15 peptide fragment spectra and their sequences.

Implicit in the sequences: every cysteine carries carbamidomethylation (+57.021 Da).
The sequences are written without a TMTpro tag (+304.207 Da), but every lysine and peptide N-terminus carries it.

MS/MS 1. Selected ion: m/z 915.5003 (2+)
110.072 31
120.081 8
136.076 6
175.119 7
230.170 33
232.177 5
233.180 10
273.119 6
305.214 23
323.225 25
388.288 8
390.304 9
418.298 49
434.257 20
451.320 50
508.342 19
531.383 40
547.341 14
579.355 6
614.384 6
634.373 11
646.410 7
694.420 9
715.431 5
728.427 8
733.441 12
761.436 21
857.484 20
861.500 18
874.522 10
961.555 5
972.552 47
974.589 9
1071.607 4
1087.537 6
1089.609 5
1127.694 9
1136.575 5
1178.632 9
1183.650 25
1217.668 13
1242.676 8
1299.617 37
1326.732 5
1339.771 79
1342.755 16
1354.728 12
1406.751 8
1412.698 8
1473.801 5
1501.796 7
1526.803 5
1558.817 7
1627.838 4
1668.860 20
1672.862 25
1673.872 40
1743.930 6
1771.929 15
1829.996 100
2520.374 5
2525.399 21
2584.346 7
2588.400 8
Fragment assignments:
y1 +K: 451.320
y2 +G: 508.342
y3 +W: 694.420
y4 +Y: 857.484
y6 +DD: 1087.537
y8 +PD: 1299.617
y9 +I: 1412.698
b1 +L: 418.298
b2 +I: 531.383
b7: 1136.575
a1: 390.304
prec: 1829.996
imm Y: 136.076
whole tag: 305.214
Plausible peptides:
1. LIPDDDYWGK (confidence 0.99)
Precursor mass error: +0.2 ppm | Backbone bonds with an ion: 7 of 9 | Precursor neutral mass: 1828.986 Da | Residues the ladder does not order: P3-D4

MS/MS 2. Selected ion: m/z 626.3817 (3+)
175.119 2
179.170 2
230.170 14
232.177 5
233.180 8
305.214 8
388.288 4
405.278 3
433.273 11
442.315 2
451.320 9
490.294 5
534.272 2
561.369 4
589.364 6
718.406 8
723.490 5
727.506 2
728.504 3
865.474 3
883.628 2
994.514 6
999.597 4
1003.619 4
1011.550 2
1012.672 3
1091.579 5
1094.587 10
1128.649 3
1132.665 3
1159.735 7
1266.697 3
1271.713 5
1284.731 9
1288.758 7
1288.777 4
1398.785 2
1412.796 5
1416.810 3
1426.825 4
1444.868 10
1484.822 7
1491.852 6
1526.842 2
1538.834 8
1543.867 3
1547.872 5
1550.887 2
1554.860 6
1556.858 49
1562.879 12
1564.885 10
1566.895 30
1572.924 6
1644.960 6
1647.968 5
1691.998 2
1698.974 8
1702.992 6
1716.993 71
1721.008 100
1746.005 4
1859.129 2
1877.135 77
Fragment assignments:
y1 +K: 451.320
y2 +K: 883.628
y2²⁺: 442.315
y3 +E: 1012.672
y4 +F: 1159.735
y5 +E: 1288.777
y7 +GV: 1444.868
b1 +Q: 433.273
b2 +G: 490.294
b3 +V: 589.364
b4 +E: 718.406
b5 +F: 865.474
b6 +E: 994.514
b7 +K: 1426.825
a1: 405.278
a3: 561.369
prec: 1877.135
whole tag: 305.214
Plausible peptides:
1. QGVEFEKK (confidence 0.90)
Precursor mass error: -0.4 ppm | Backbone bonds with an ion: 7 of 7 | Precursor neutral mass: 1876.123 Da | Residues the ladder does not order: none

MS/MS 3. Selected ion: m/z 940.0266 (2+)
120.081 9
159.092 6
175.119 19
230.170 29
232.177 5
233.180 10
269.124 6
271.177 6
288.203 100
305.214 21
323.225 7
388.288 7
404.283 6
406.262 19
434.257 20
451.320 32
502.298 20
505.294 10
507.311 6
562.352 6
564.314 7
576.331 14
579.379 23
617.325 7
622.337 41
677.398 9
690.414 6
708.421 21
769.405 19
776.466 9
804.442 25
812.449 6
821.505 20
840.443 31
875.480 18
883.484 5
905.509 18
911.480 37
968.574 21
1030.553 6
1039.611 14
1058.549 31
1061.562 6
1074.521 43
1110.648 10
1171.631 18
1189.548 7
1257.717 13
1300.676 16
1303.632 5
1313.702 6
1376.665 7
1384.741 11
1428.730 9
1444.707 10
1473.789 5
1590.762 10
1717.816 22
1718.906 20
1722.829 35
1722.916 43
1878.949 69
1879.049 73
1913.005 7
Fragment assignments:
y1 +K: 451.320
y2 +Q: 579.379
y3 +E: 708.421
y4 +L: 821.505
y5 +F: 968.574
y6 +A: 1039.611
y7 +A: 1110.648
y8 +F: 1257.717
y10 +TD: 1473.789
b1 +T: 406.262
b2 +T: 507.311
b3 +D: 622.337
b4 +F: 769.405
b5 +A: 840.443
b6 +A: 911.480
b7 +F: 1058.549
b8 +L: 1171.631
b9 +E: 1300.676
b10 +Q: 1428.730
y2-NH3: 562.352
y3-H2O: 690.414
a5: 812.449
a6: 883.484
a7: 1030.553
prec: 1879.049
imm F: 120.081
whole tag: 305.214
Plausible peptides:
1. TTDFAAFLEQK (confidence 0.99)
Precursor mass error: +0.1 ppm | Backbone bonds with an ion: 10 of 10 | Precursor neutral mass: 1878.039 Da | Residues the ladder does not order: none

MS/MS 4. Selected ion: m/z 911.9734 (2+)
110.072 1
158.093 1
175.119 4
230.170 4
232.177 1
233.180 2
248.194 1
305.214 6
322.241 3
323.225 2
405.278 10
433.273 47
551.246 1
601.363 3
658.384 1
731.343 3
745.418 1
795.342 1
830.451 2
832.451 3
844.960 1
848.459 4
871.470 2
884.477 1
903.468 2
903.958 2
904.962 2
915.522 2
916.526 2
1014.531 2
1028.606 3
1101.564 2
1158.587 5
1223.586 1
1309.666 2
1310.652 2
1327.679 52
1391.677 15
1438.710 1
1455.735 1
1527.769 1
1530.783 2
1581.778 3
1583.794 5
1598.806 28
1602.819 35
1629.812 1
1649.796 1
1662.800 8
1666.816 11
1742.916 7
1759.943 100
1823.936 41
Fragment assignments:
y1 +R: 175.119
y7: 795.342
b1 +Q: 433.273
b3 +PA: 601.363
b4 +G: 658.384
b5 +S: 745.418
b7 +GL: 915.522
b8 +I: 1028.606
y1-NH3: 158.093
y7-CH4SO: 731.343
y10-CH4SO: 1014.531
y11-CH4SO: 1101.564
y12-CH4SO: 1158.587
a1: 405.278
prec-NH3²⁺: 903.468
whole tag: 305.214
Plausible peptides:
1. QPAGSGLISNNSAM(+15.99)R (confidence 0.99)
Precursor mass error: -0.3 ppm | Backbone bonds with an ion: 7 of 14 | Precursor neutral mass: 1821.932 Da | Residues the ladder does not order: P2-A3, G6-L7, S9-M14

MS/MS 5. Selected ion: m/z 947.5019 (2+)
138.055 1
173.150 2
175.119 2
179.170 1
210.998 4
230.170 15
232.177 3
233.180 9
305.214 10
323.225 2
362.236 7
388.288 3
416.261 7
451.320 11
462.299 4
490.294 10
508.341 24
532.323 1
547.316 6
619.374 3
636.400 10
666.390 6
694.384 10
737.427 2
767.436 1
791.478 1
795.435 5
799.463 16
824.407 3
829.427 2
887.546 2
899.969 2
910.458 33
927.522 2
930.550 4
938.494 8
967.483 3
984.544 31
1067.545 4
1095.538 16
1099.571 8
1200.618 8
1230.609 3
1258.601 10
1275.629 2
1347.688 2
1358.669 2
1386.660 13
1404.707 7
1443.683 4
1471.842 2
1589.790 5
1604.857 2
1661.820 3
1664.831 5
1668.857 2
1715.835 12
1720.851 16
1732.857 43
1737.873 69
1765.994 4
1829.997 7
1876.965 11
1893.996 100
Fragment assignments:
y1 +K: 451.320
y2 +G: 508.341
y3 +Q: 636.400
y4 +Y: 799.463
y5 +Q: 927.522
y6 +G: 984.544
y7 +D: 1099.571
y8 +T: 1200.618
y9 +F: 1347.688
y10 +G: 1404.707
b1 +G: 362.236
b2 +Q: 490.294
b3 +G: 547.316
b4 +F: 694.384
b5 +T: 795.435
b6 +D: 910.458
b7 +G: 967.483
b8 +Q: 1095.538
b9 +Y: 1258.601
b10 +Q: 1386.660
b11 +G: 1443.683
y3-NH3: 619.374
a2: 462.299
a4: 666.390
a5: 767.436
a8: 1067.545
a9: 1230.609
a10: 1358.669
prec-H2O²⁺: 938.494
prec: 1893.996
whole tag: 305.214
Plausible peptides:
1. GQGFTDGQYQGK (confidence 0.99)
Precursor mass error: +0.8 ppm | Backbone bonds with an ion: 11 of 11 | Precursor neutral mass: 1892.989 Da | Residues the ladder does not order: none

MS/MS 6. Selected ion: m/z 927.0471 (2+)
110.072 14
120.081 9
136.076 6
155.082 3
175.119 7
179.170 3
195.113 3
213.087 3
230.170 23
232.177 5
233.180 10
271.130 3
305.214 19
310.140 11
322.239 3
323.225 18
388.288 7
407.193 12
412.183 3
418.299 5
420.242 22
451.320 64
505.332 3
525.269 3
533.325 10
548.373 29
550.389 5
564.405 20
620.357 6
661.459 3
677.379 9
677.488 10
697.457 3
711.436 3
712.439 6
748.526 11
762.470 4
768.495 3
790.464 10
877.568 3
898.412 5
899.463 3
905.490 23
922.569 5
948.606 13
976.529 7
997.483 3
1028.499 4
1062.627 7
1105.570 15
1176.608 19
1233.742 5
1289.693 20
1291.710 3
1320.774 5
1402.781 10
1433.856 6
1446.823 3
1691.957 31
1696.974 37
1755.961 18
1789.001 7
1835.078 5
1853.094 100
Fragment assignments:
y1 +K: 451.320
y2 +L: 564.405
y3 +L: 677.488
y4 +A: 748.526
y5 +E: 877.568
y6 +A: 948.606
y9 +GID: 1233.742
y10 +S: 1320.774
y11 +L: 1433.856
b1 +D: 420.242
b2 +L: 533.325
b3 +S: 620.357
b4 +G: 677.379
b5 +I: 790.464
b6 +D: 905.490
b7 +A: 976.529
b8 +E: 1105.570
b9 +A: 1176.608
b10 +L: 1289.693
b11 +L: 1402.781
a2: 505.332
a5: 762.470
prec: 1853.094
whole tag: 305.214
Plausible peptides:
1. DLSGIDAEALLK (confidence 0.99)
Precursor mass error: -0.3 ppm | Backbone bonds with an ion: 11 of 11 | Precursor neutral mass: 1852.080 Da | Residues the ladder does not order: none

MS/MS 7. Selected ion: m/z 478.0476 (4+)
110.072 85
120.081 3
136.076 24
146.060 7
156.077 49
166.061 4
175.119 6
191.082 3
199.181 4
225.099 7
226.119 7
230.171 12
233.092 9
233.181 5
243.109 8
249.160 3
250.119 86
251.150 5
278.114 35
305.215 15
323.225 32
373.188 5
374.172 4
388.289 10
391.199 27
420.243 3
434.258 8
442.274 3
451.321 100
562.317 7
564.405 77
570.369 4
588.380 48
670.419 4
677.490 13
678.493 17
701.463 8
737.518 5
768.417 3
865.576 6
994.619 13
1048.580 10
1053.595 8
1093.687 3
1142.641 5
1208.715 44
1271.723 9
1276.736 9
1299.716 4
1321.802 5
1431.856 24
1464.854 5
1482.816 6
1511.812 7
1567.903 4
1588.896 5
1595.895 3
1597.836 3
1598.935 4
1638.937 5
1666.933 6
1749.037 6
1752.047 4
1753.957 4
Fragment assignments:
y1 +K: 451.321
y2 +H: 588.380
y3 +L: 701.463
b1 +K: 737.518
b2 +Q: 865.576
b3 +E: 994.619
b4 +V: 1093.687
b5 +D: 1208.715
b6 +L: 1321.802
y2-H2O: 570.369
imm H: 110.072
whole tag: 305.215
Plausible peptides:
1. KQEVDLHK (confidence 0.99)
Precursor mass error: -0.1 ppm | Backbone bonds with an ion: 7 of 7 | Precursor neutral mass: 1908.161 Da | Residues the ladder does not order: none

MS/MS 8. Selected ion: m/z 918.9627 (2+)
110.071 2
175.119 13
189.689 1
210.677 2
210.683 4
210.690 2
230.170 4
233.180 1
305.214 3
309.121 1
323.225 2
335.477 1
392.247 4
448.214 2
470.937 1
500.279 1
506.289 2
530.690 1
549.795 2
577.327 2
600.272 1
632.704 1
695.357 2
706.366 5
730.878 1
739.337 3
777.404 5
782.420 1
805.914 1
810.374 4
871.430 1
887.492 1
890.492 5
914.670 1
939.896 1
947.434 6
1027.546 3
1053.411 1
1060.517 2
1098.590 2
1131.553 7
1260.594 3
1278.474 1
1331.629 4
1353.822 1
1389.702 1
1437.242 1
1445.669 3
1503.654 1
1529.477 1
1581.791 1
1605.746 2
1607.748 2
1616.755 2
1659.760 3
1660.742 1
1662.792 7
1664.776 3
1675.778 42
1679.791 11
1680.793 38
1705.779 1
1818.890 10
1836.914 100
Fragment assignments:
y1 +R: 175.119
y4 +ASD: 448.214
y6 +YQ: 739.337
y7 +A: 810.374
y8 +H: 947.434
y9 +L: 1060.517
y10 +A: 1131.553
y11 +E: 1260.594
y12 +A: 1331.629
y13 +N: 1445.669
b1 +S: 392.247
b2 +N: 506.289
b3 +A: 577.327
b4 +E: 706.366
b5 +A: 777.404
b6 +L: 890.492
b7 +H: 1027.546
b8 +A: 1098.590
b8²⁺: 549.795
b10 +YQ: 1389.702
b10²⁺: 695.357
b11²⁺ +A: 730.878
b13 +SD: 1662.792
prec: 1836.914
imm H: 110.071
whole tag: 305.214
Plausible peptides:
1. SNAEALHAYQASDR (confidence 0.99)
Precursor mass error: +1.2 ppm | Backbone bonds with an ion: 11 of 13 | Precursor neutral mass: 1835.911 Da | Residues the ladder does not order: Y9-Q10, S12-D13

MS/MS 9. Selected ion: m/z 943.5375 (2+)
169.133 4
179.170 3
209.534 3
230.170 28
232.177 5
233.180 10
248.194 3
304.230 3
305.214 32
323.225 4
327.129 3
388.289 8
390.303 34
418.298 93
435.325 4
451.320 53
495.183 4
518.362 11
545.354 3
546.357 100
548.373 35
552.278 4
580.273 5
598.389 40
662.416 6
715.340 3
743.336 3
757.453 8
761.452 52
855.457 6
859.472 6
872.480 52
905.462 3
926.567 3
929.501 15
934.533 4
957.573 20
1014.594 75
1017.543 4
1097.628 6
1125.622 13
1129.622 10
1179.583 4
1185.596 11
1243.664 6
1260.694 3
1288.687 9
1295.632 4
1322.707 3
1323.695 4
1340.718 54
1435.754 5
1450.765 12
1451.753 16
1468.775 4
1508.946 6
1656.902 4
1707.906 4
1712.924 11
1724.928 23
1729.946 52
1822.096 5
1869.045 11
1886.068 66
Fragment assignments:
y1 +K: 451.320
y2 +F: 598.389
y3 +Y: 761.452
y5 +PV: 957.573
y6 +G: 1014.594
y7 +D: 1129.622
y8 +N: 1243.664
y9 +P: 1340.718
y10 +Q: 1468.775
b1 +I: 418.298
b2 +Q: 546.357
b4 +PN: 757.453
b5 +D: 872.480
b6 +G: 929.501
b8 +PV: 1125.622
b9 +Y: 1288.687
b10 +F: 1435.754
y9-H2O: 1322.707
y9-NH3: 1323.695
y10-H2O: 1450.765
y10-NH3: 1451.753
b5-NH3: 855.457
a1: 390.303
a2: 518.362
a8: 1097.628
a9: 1260.694
prec-H2O²⁺: 934.533
prec: 1886.068
internal PND: 327.129
internal PNDGPV: 580.273
whole tag: 305.214
Plausible peptides:
1. IQPNDGPVYFK (confidence 0.99)
Precursor mass error: +0.5 ppm | Backbone bonds with an ion: 9 of 10 | Precursor neutral mass: 1885.060 Da | Residues the ladder does not order: P7-V8

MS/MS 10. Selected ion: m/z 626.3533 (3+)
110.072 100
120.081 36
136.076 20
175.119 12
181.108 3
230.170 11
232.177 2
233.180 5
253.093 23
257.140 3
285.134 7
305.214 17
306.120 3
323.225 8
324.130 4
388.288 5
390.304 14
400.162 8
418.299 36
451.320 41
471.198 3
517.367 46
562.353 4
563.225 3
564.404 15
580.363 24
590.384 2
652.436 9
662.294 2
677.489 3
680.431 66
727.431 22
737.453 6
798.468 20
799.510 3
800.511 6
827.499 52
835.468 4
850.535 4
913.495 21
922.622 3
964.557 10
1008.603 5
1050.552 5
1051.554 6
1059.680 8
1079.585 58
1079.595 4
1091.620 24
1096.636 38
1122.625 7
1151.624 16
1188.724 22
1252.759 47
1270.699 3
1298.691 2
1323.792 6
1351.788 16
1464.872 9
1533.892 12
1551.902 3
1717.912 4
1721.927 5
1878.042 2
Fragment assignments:
y1 +K: 451.320
y2 +E: 580.363
y3 +F: 727.431
y4 +A: 798.468
y5 +D: 913.495
y6 +H: 1050.552
b1 +I: 418.299
b2 +V: 517.367
b3 +Y: 680.431
b4 +F: 827.499
b5 +H: 964.557
b6 +D: 1079.585
y2-H2O: 562.353
a1: 390.304
a3: 652.436
internal HD: 253.093
internal FH-CO: 257.140
internal FH: 285.134
internal HDA: 324.130
internal FHD: 400.162
internal FHDA: 471.198
internal YFHD: 563.225
imm H: 110.072
imm F: 120.081
imm Y: 136.076
whole tag: 305.214
y6 isotope: 1051.554
Plausible peptides:
1. IVYFHDAFEK (confidence 0.99)
Precursor mass error: +0.0 ppm | Backbone bonds with an ion: 9 of 9 | Precursor neutral mass: 1876.038 Da | Residues the ladder does not order: none

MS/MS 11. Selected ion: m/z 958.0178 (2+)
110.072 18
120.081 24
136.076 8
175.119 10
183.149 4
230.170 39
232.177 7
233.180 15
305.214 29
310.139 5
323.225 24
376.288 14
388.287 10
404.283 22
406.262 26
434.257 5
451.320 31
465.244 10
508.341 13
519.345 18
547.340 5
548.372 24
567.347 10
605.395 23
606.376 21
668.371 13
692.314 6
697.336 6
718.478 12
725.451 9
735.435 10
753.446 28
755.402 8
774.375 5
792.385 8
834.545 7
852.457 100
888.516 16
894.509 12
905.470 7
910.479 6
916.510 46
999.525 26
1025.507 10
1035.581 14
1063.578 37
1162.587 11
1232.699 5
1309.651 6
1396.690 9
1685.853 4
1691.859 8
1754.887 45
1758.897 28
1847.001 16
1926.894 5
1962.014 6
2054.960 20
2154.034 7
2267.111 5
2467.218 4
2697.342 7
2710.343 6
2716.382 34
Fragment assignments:
y1 +K: 451.320
y2 +G: 508.341
y3 +C: 668.371
y4 +S: 755.402
y5 +P: 852.457
y6 +F: 999.525
y7 +Y: 1162.587
y8 +F: 1309.651
y9 +S: 1396.690
b1 +T: 406.262
b2 +L: 519.345
b3 +S: 606.376
b4 +F: 753.446
b5 +Y: 916.510
b6 +F: 1063.578
b4-H2O: 735.435
a4: 725.451
a5: 888.516
a6: 1035.581
imm F: 120.081
imm Y: 136.076
whole tag: 305.214
Plausible peptides:
1. TLSFYFPSCGK (confidence 0.99)
Precursor mass error: +0.2 ppm | Backbone bonds with an ion: 10 of 10 | Precursor neutral mass: 1914.021 Da | Residues the ladder does not order: none

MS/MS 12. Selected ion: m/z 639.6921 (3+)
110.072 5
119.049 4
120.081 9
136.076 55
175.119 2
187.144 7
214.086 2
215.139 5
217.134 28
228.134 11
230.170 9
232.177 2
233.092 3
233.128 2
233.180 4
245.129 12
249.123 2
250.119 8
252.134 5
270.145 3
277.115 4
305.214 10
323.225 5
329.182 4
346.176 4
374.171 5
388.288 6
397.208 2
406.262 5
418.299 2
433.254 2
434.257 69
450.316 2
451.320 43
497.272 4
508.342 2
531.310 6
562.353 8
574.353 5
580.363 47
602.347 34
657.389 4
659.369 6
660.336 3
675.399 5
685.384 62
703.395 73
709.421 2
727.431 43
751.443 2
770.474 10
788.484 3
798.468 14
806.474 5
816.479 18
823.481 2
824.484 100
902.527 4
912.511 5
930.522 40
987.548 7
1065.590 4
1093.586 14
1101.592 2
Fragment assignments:
y1 +K: 451.320
y2 +E: 580.363
y3 +F: 727.431
y4 +P: 824.484
y5 +Y: 987.548
y6 +N: 1101.592
b1 +E: 434.257
b2 +P: 531.310
b3 +A: 602.347
b4 +T: 703.395
b5 +I: 816.479
b6 +N: 930.522
b7 +Y: 1093.586
y2-H2O: 562.353
y3-H2O: 709.421
y4-H2O: 806.474
b4-H2O: 685.384
b5-H2O: 798.468
b6-H2O: 912.511
a1: 406.262
a3: 574.353
a4: 675.399
a5: 788.484
a6: 902.527
a7: 1065.590
internal TI-CO: 187.144
internal TI: 215.139
internal PF-CO: 217.134
internal IN: 228.134
internal PF: 245.129
internal PAT-H2O: 252.134
internal PAT: 270.145
internal TIN: 329.182
internal PFE: 374.171
internal PATIN: 497.272
internal PATINY: 660.336
imm F: 120.081
imm Y: 136.076
whole tag: 305.214
Plausible peptides:
1. EPATINYPFEK (confidence 0.99)
Precursor mass error: +0.2 ppm | Backbone bonds with an ion: 10 of 10 | Precursor neutral mass: 1916.054 Da | Residues the ladder does not order: none

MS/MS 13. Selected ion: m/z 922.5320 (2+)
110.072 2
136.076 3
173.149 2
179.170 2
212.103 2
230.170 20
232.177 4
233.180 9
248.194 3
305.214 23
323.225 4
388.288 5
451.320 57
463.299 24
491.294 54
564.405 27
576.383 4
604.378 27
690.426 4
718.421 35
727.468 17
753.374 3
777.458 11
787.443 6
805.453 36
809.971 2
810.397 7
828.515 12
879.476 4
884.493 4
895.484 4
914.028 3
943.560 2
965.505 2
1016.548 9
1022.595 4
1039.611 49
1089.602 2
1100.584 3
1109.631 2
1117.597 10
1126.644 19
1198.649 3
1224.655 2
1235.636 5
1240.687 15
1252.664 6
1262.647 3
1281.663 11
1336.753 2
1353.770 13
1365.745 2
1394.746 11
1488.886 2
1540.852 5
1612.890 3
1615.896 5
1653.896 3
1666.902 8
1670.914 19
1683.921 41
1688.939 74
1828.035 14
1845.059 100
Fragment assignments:
y1 +K: 451.320
y2 +L: 564.405
y3 +Y: 727.468
y4 +T: 828.515
y6 +PN: 1039.611
y7 +S: 1126.644
y8 +N: 1240.687
y9 +L: 1353.770
b1 +W: 491.294
b2 +L: 604.378
b3 +N: 718.421
b4 +S: 805.453
b6 +PN: 1016.548
b7 +T: 1117.597
y9-NH3: 1336.753
b4-H2O: 787.443
b5-H2O: 884.493
b8-H2O: 1262.647
a1: 463.299
a2: 576.383
a3: 690.426
a4: 777.458
a7: 1089.602
prec-NH3²⁺: 914.028
internal PN: 212.103
imm Y: 136.076
whole tag: 305.214
Plausible peptides:
1. WLNSPNTYLK (confidence 0.99)
Precursor mass error: +0.3 ppm | Backbone bonds with an ion: 8 of 9 | Precursor neutral mass: 1843.049 Da | Residues the ladder does not order: P5-N6

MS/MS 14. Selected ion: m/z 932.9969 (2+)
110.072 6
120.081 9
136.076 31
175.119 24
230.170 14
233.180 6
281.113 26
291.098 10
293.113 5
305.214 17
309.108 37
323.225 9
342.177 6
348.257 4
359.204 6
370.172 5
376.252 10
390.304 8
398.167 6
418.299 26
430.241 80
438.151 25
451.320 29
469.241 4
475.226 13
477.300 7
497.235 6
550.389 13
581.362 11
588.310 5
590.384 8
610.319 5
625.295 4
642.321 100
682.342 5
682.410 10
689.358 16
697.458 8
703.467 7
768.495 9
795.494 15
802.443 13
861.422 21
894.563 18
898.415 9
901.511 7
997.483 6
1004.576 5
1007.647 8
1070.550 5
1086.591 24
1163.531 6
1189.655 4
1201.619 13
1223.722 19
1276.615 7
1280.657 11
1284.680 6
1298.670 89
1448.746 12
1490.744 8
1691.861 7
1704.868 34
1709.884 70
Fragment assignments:
y1 +R: 175.119
y8: 861.422
b1 +A: 376.252
b2 +T: 477.300
b3 +I: 590.384
b4 +L: 703.467
b6 +WD: 1004.576
b8 +NA: 1189.655
y3-NH3: 370.172
a1: 348.257
imm F: 120.081
whole tag: 305.214
Plausible peptides:
1. ATILWDNAFAAPDR (confidence 0.90)
Precursor mass error: -0.6 ppm | Backbone bonds with an ion: 7 of 13 | Precursor neutral mass: 1863.979 Da | Residues the ladder does not order: W5-D6, N7-A8, F9-D13

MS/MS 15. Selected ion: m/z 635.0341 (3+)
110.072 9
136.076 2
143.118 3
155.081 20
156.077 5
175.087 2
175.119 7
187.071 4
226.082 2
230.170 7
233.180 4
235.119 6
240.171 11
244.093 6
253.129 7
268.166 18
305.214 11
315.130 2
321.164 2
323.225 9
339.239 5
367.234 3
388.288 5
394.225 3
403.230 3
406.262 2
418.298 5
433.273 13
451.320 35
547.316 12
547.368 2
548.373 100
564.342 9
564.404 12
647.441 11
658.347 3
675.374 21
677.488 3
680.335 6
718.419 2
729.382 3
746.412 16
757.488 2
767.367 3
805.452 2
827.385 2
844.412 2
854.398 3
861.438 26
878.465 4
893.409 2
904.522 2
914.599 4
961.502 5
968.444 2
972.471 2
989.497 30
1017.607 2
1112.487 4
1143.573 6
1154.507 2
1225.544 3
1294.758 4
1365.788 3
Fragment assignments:
y1 +K: 451.320
y2 +P: 548.373
y3 +V: 647.441
y6 +PGI: 914.599
b1 +Q: 433.273
b2 +N: 547.316
b3 +Q: 675.374
b4 +A: 746.412
b5 +D: 861.438
b6 +Q: 989.497
b8 +PG: 1143.573
b3-NH3: 658.347
b4-NH3: 729.382
b5-NH3: 844.412
b6-NH3: 972.471
a4: 718.419
a6: 961.502
internal PG: 155.081
internal AD: 187.071
internal DQ: 244.093
internal PGI: 268.166
internal QAD: 315.130
internal PGIV: 367.234
whole tag: 305.214
Plausible peptides:
1. QNQADQPGIVPK (confidence 0.99)
Precursor mass error: -0.8 ppm | Backbone bonds with an ion: 10 of 11 | Precursor neutral mass: 1902.080 Da | Residues the ladder does not order: P7-G8

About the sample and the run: Taxonomy: Python bivittatus. Peptides were generated by digestion with trypsin. Recorded on Q Exactive HF-X. Peaks come from MaxQuant's processed lists, in which most multiply charged fragments are given as 1+.